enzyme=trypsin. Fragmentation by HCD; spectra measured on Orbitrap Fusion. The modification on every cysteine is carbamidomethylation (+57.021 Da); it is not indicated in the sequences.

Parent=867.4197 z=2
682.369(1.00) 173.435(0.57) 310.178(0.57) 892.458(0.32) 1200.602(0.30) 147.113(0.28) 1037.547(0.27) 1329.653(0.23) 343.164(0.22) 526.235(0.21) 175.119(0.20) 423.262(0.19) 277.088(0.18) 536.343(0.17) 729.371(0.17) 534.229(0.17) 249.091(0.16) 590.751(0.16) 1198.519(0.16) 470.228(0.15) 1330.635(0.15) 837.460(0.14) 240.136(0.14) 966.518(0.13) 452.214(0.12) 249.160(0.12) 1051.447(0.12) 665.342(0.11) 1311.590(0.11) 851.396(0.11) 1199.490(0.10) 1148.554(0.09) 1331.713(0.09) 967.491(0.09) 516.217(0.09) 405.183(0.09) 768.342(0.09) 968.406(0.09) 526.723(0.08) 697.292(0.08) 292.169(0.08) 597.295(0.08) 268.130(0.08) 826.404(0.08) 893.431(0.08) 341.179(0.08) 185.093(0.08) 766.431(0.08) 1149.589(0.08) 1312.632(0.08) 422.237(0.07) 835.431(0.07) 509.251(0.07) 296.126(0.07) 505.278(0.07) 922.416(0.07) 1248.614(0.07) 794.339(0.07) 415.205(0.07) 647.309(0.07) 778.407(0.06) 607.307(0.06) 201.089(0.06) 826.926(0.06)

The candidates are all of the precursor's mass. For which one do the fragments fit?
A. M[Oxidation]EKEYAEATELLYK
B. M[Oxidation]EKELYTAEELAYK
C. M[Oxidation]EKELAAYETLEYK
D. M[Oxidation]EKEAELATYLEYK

A, which is M[Oxidation]EKEYAEATELLYK.

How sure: very high
Peak annotations:
ion	m/z
y1	147.113
internal AE	201.089
a2	249.091
b2	277.088
y2-H2O	292.169
y2	310.178
b3	405.183
y3	423.262
b4-CH4SO	470.228
b4-H2O	516.217
b9-NH3²⁺	526.723
b4	534.229
y4	536.343
b10-H2O²⁺	590.751
y11²⁺	665.342
b5	697.292
y12²⁺	729.371
y6	766.431
y7	837.460
y8	966.518
b8	968.406
y9	1037.547
b9-H2O	1051.447
y10	1200.602
b11	1311.590
y11-NH3	1312.632
y11	1329.653